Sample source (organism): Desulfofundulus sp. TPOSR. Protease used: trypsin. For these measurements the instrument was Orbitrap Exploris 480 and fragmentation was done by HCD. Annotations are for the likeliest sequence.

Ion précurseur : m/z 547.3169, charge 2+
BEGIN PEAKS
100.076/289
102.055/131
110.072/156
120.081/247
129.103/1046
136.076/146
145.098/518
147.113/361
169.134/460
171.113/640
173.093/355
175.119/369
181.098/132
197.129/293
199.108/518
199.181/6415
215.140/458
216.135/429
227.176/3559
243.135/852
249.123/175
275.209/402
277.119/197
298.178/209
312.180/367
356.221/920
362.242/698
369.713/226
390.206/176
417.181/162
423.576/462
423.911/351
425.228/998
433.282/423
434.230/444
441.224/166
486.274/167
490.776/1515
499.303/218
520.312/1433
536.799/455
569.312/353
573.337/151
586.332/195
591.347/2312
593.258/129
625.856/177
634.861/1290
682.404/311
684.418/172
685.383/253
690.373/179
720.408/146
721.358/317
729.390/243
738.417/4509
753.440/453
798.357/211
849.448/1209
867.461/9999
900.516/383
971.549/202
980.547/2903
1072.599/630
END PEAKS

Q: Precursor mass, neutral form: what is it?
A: Result 1092.619 Da; calc: (m/z − 1.00728) × 2.

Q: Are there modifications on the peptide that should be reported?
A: None to report.

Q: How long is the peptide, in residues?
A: Residue count: 10.

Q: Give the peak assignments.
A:
y1 +K	147.113
y2 +K	275.209
y3 +S	362.242
y4 +A	433.282
y5 +S	520.312
y6 +A	591.347
y7 +F	738.417
y7^2	369.713
y8 +E	867.461
y8^2	434.230
y9 +L	980.547
y9^2	490.776
b2 +IL	227.176
b3 +E	356.221
y1-H2O	129.103
y6-H2O	573.337
y7-H2O	720.408
y8-H2O	849.448
y8-H2O^2	425.228
a2	199.181
int LE-CO	215.140
int SK	216.135
int LE	243.135
int EF-CO	249.123
int EF	277.119
int LEF	390.206
immonium E	102.055
immonium F	120.081

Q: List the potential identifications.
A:
1. ILEFASASKK - 99%